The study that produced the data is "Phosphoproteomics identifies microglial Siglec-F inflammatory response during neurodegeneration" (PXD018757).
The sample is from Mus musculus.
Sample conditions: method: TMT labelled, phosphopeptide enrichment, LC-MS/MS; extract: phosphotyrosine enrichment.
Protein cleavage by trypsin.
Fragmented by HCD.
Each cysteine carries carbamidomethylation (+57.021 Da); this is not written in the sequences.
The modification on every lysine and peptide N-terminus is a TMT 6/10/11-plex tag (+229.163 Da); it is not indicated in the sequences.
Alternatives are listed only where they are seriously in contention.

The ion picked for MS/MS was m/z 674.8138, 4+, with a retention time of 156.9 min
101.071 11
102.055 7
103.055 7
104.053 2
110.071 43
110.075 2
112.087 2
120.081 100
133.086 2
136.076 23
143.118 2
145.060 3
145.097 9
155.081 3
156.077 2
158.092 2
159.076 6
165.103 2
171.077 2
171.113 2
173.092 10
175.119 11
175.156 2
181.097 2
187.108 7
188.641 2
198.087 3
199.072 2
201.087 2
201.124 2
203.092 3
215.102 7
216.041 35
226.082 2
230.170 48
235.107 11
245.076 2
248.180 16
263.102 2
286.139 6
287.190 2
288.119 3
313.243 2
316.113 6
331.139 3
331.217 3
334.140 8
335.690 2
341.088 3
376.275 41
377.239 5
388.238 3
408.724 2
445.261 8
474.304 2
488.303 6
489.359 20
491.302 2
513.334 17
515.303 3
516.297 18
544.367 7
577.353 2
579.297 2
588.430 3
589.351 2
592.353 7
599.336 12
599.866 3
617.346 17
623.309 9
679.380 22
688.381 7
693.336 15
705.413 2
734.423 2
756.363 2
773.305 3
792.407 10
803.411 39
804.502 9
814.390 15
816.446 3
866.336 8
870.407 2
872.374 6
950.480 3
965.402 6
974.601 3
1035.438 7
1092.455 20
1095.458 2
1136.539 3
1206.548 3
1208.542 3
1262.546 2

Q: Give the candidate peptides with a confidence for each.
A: GTGATADFADVAEDFENY[Phospho]HK
Posterior probability: 99%

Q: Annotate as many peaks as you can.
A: imm. E = 102.055 | imm. H = 110.071 | imm. F = 120.081 | imm. Y = 136.076 | internal-VA-CO = 143.118 | internal-AT-CO = 145.097 | internal-AT-H2O = 155.081 | internal-TG = 159.076 | internal-VA = 171.113 | internal-AT = 173.092 | internal-DV-CO = 187.108 | y1++ = 188.641 | internal-AE = 201.087 | internal-DV = 215.102 | imm. Y(ph) = 216.041 | intact tag = 230.170 | internal-DF-CO = 235.107 | internal-ED = 245.076 | internal-DF = 263.102 | internal-ADV = 286.139 | b1 = 287.190 | internal-TAD = 288.119 | internal-AED = 316.113 | internal-ADF = 334.140 | y1 = 376.275 | b2 = 388.238 | b3 = 445.261 | a4 = 488.303 | y2 = 513.334 | b4 = 516.297 | a5 = 589.351 | b5-H2O = 599.336 | b5 = 617.346 | b6 = 688.381 | y3 = 756.363 | b7 = 803.411 | y4 = 870.407 | b8 = 950.480 | b10 = 1136.539

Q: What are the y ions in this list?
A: y1, y2, y3 and y4.

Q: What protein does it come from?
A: Neuropilin and tolloid-like protein 1 (Neto1, Q8R4I7), residues 400 to 419.

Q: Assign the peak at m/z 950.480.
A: What appears at m/z 950.480 is b8, namely the first 8 residues (GTGATADF), charge 1+.